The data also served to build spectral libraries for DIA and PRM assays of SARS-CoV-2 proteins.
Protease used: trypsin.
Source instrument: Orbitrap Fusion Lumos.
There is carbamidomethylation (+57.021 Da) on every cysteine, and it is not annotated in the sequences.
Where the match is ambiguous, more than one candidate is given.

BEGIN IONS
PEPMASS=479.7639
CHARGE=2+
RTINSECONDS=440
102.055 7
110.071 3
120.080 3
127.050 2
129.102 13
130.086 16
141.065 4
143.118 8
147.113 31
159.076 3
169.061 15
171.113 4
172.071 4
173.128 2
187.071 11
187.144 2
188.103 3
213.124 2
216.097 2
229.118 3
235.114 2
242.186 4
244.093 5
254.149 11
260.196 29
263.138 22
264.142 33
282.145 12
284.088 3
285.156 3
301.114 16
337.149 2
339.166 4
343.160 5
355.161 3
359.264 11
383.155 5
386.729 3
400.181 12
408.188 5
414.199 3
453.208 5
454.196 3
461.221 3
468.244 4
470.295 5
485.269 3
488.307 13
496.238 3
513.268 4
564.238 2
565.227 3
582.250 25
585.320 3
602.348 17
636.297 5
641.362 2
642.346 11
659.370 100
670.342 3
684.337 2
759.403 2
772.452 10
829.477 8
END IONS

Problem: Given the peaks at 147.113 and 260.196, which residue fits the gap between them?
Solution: Measured gap 113.083 versus residue mass 113.084: a match to leucine or isoleucine (L/I).

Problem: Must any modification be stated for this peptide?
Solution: No, none.

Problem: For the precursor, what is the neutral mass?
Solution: From (m/z − 1.00728) × 2 we get 957.513 Da.

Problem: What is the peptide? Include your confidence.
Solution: EGLGNEVLK (firm)

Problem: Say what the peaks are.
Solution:
659.370,y6
147.113,y1
260.196,y2
582.250,b6-H2O
602.348,y5
301.114,internal GNE
130.086,y1-NH3
169.061,b2-H2O
488.307,y4
129.102,y1-H2O
400.181,internal GNEV
282.145,b3-H2O
187.071,b2
642.346,y6-NH3
359.264,y3
772.452,y7
829.477,y8
143.118,internal GL-CO
102.055,a1
453.208,b5-H2O
244.093,internal NE
343.160,internal NEV
470.295,y4-H2O
171.113,internal GL
339.166,b4-H2O
172.071,internal GN
242.186,y2-H2O
414.199,internal LGNE
285.156,internal LGN
159.076,a2
386.729,y7^2+
585.320,y5-NH3
229.118,internal EV
454.196,b5-NH3
216.097,internal NE-CO
641.362,y6-H2O

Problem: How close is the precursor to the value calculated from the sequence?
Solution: The m/z should be 479.7638 in theory, so the error is +0.1 ppm.